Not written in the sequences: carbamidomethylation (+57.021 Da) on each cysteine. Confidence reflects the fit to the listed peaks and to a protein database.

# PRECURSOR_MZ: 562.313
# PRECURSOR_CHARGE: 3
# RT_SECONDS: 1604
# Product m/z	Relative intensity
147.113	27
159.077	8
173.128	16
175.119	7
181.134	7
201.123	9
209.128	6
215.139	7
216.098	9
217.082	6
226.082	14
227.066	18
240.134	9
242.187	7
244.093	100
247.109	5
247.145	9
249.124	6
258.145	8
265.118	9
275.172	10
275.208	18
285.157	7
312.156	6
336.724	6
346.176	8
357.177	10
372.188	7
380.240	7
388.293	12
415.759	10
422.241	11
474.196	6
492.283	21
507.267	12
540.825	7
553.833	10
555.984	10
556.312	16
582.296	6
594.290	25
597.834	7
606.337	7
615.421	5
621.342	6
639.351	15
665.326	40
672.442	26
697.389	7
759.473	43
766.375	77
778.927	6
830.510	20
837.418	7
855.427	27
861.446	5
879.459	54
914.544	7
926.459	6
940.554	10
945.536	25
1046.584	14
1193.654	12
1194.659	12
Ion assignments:
- y1, 147.113
- y2, 275.208
- y3, 388.293
- y5, 615.421
- y6, 672.442
- y6^2+, 336.724
- y7, 759.473
- y7^2+, 380.240
- y8, 830.510
- y8^2+, 415.759
- y9, 945.536
- y10, 1046.584
- y11, 1193.654
- y13^2+, 697.389
- y14^2+, 778.927
- b4, 492.283
- b5, 639.351
- b7, 855.427
- b8, 926.459
- b5-H2O, 621.342
- b7-H2O, 837.418
- parent-H2O^3+, 556.312
- int ASG, 216.098
- int GNI, 285.157
- int SGNI, 372.188
- y11 13C, 1194.659
Assignment: KYTVFTDASGNIIKK (99%)
Chemical formula: C77H125N19O23
Taxon: Flavobacterium johnsoniae
Residues whose order the peaks leave open: T3-V4, N11-I12
Likely co-fragmented peptide: DQLTAGDFQK (2+, m/z 561.77): b2 244.093, y2 275.172, b3 357.177, y3 422.241, y5 594.290, y6 665.326, y7 766.375, y8 879.459

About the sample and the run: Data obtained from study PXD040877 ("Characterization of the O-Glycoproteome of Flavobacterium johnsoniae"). The biological material was derived from Flavobacterium johnsoniae UW101. Conditions of this sample: strain: UW101; extract: SDS-PAGE gel bands, trypsin digest. The protease used was trypsin. Instrument: Orbitrap Fusion Lumos.